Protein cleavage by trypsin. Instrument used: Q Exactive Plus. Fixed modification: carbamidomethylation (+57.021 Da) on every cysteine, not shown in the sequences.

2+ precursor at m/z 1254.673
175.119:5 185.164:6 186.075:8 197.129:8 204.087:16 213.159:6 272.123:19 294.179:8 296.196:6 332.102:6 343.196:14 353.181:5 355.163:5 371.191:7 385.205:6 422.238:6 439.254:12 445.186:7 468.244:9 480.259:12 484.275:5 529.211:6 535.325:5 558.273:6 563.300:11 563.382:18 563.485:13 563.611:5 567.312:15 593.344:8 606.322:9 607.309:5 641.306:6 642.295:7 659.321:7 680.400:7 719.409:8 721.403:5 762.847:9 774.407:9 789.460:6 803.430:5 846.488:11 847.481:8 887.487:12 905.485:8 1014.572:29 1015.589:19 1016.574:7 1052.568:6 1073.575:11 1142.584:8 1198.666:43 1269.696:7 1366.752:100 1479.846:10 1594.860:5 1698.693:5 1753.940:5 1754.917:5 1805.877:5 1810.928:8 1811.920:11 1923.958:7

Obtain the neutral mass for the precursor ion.
2507.331 Da, where the mass equals 2 times (m/z − 1.00728).

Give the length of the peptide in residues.
24 amino acid residues.

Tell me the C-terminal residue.
The residue is lysine (K).

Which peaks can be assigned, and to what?
  294.179 y2 +FK
  480.259 y3 +W
  593.344 y4 +L
  789.460 y6 +PV
  846.488 y7 +G
  1014.572 y9 +PA
  1198.666 y11 +PS
  1269.696 y12 +A
  1366.752 y13 +P
  1479.846 y14 +I
  1810.928 y17 +GCN
  272.123 b3 +VGD
  371.191 b4 +V
  484.275 b5 +I
  1142.584 b11
  353.181 b4-H2O
  567.312 b6-H2O
  680.400 b7-H2O
  343.196 a4
  185.164 int. VI-CO
  197.129 int. PV
  213.159 int. VI
  332.102 int. GCN
  385.205 int. GDVI
  422.238 int. PAGPV
  445.186 int. LGCN
  535.325 int. PAGPVL
  1811.920 y17 isotope

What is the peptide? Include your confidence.
VGDVITLGCNIPAPSPAGPVLWFK [high]

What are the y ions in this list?
y2, y3, y4, y6, y7, y9, y11, y12, y13, y14 and y17.